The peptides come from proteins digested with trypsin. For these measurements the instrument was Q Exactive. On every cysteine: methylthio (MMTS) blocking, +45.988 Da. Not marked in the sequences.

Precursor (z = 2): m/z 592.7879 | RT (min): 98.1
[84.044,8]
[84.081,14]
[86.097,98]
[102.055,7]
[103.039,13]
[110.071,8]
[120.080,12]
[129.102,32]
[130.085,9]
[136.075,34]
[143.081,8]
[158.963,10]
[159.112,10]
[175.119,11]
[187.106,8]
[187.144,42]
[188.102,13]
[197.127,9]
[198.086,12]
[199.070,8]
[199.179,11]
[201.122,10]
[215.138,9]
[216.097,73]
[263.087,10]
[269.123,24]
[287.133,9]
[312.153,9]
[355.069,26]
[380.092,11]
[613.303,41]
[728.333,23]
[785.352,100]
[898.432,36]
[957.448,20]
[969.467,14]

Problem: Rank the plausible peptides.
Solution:
#1 NTAIGN[Deamidated]GSFFR [almost certain, 99%]

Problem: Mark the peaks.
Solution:
- y1 +R, 175.119
- y5, 613.303
- y6 +N[Deamidated], 728.333
- y7 +G, 785.352
- y8 +I, 898.432
- y9 +A, 969.467
- b2 +NT, 216.097
- b3 +A, 287.133
- b2-H2O, 198.086
- b2-NH3, 199.070
- b3-H2O, 269.123
- a2, 188.102
- immonium L/I, 86.097
- immonium F, 120.080

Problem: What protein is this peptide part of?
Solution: Serine/threonine-protein kinase GIN4 (GIN4, Q12263), residues 1022 to 1032.

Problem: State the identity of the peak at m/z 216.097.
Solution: m/z 216.097 is labelled b2, which refers to the first 2 residues (NT), charge 1+.

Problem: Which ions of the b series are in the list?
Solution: b2 and b3.

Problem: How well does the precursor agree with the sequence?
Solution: The calculated value is m/z 592.7884, and the resulting error is -0.8 ppm.